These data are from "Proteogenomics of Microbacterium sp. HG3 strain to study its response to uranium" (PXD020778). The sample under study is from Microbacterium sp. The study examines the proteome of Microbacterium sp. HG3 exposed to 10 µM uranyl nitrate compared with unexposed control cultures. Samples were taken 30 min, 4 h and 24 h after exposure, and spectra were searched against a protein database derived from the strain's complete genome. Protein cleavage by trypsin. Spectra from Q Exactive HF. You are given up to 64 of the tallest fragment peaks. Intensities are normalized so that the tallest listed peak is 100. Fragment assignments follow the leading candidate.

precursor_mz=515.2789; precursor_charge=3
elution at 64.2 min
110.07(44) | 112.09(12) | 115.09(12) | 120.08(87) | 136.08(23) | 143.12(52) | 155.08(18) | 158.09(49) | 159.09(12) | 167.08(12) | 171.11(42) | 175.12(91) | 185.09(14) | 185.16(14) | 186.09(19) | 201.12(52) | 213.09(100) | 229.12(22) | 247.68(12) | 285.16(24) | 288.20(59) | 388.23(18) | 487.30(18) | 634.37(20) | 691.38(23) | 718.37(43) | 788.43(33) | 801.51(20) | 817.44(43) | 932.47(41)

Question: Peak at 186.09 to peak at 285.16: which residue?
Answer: Gap of 99.07 observed, consistent with residue mass 99.07 for valine (V).

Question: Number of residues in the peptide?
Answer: 15 residues in total.

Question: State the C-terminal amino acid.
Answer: Arginine, i.e. R.

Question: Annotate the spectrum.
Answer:
175.12	y1
388.23	y3
487.30	y4
634.37	y5
691.38	y6
788.43	y7
186.09	b2
285.16	b3
158.09	a2
112.09	Imm-R-NH3
120.08	Imm-F

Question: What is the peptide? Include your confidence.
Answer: NAVLTADAPGFVVNR, probability 0.99

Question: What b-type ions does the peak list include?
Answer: b2 and b3.

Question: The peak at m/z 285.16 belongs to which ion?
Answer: The peak at m/z 285.16 comes from b3, that is, the first 3 residues (NAV), charge 1+.

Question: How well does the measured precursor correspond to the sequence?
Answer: The calculated m/z comes out at 515.2791, for an error of -0.4 ppm.